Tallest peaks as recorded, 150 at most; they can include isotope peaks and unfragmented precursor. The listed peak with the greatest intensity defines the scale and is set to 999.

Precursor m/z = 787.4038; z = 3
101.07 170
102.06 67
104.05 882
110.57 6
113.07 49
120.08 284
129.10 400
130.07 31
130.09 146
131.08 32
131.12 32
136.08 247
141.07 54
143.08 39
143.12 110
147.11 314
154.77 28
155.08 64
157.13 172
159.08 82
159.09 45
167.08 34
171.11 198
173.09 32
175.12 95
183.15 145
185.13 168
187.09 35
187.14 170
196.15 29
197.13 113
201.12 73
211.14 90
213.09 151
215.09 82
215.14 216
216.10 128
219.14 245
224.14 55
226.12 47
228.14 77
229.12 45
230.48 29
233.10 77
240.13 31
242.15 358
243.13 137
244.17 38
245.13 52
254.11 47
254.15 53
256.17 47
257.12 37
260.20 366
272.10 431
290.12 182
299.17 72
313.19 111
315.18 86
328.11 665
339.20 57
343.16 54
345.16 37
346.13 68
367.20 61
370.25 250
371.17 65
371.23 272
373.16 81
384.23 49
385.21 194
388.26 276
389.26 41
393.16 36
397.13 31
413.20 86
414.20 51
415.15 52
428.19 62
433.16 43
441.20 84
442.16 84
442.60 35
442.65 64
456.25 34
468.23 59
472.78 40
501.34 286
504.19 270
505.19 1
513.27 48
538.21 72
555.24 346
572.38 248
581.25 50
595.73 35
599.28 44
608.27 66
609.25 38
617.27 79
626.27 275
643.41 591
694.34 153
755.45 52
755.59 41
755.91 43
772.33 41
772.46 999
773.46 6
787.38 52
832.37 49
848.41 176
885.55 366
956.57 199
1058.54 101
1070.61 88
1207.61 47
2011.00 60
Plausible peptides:
1. ASMMTITNPDDLNAIEAALQLK (0.99)
PTMs: none
Calculated monoisotopic mass: 2359.1763 Da
Mass error: +5.6 ppm
Intensity explained: 70%
Source protein: Electron transfer flavoprotein alpha/beta-subunit N-terminal domain-containing protein (HMPREF9195_00089, A0AA87NU80)
Measured neutral mass: 2359.190 Da
Residues the ladder does not order: A1-S2, M4-N8, P9-A14
Explained peaks: y7 772.46, immonium M 104.05, int. PDD 328.11, y6 643.41, b3-H2O 272.10, y1-H2O 129.10, y2 260.20, y8 885.55, int. LQ 242.15, int. PDDLN 555.24, y1 147.11, y4 501.34, y3 388.26, int. PDDLNA 626.27, y3-NH3 371.23, b5-H2O 504.19, y3-H2O 370.25, y5 572.38, int. TI 215.14, int. AIEA 385.21, b3 290.12, int. AI-CO 157.13, immonium Q 101.07, int. TI-CO 187.14, int. AI 185.13, int. PD 213.09, y1-NH3 130.09, int. IE 243.13, int. TN 216.10, int. TI-H2O 197.13, int. ALQ 313.19, int. PDDL 441.20, int. NPDD 442.16, b2 159.08, int. MT-H2O 215.09, b6-H2O 617.27, int. MT 233.10, int. LN 228.14, int. DL-CO 201.12, int. LNA 299.17, immonium E 102.06, int. DLN 343.16, b2-H2O 141.07, int. DLNA 414.20, b8-H2O 832.37, int. AALQ 384.23, int. DL 229.12, y14(2+) 755.91, y3 M+1 389.26, int. AA 143.08, a2 131.08, y7 M+1 773.46, b5-H2O M+1 505.19

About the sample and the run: Protein digestion was performed with trypsin. The data come from Q Exactive.